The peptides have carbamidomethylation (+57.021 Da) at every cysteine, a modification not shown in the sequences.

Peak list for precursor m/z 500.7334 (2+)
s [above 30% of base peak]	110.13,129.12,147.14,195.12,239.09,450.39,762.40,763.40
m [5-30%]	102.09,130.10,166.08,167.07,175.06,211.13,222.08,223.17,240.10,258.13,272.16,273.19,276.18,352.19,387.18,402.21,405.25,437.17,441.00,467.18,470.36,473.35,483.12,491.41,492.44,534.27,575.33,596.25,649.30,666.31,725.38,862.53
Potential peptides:
1. THLDEEEK (almost certain)
PTMs: none
Molecular formula: C41H65N11O18
Monoisotopic mass: 999.4509 Da
Matched intensity: 62%
Bond coverage: 7 of 7
Measured neutral mass: 999.452 Da
Stretches of unproven order: none
Ion assignments:
- 110.13: immonium H
- 129.12: y1-H2O
- 147.14: y1
- 211.13: a2
- 239.09: b2
- 258.13: y2-H2O
- 276.18: y2
- 352.19: b3
- 387.18: y3-H2O
- 405.25: y3
- 450.39: y7++
- 467.18: b4
- 534.27: y4
- 596.25: b5
- 649.30: y5
- 725.38: b6
- 762.40: y6
- 763.40: y6 iso1

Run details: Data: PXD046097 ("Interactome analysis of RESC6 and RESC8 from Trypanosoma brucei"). The specimen is from Trypanosoma brucei. Experimental condition: strain: procyclic form 29-13; material: mitochondrial extract; extract: streptavidin pulldown of biotinylated proteins; genotype: RESC6-TurboID, RESC14 RNAi. For digestion, trypsin was used. Spectra were recorded on Orbitrap Fusion Lumos using HCD fragmentation. Fragments were measured at unit resolution, so match them within 0.5 m/z.